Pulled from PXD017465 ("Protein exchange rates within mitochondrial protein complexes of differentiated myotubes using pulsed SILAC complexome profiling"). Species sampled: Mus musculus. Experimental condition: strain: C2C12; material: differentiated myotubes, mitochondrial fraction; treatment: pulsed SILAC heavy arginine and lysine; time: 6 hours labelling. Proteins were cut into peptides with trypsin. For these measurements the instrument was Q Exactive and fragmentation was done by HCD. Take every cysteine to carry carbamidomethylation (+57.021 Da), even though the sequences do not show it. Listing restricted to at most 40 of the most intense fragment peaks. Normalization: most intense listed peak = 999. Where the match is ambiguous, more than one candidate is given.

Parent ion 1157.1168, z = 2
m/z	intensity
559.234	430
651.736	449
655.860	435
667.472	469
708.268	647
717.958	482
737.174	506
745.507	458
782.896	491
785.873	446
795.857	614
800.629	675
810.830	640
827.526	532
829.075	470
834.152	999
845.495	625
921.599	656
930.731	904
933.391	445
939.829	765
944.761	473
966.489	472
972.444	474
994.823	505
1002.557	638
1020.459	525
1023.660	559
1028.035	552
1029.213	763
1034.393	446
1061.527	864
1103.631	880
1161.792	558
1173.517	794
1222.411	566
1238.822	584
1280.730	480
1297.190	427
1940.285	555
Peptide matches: no reliable match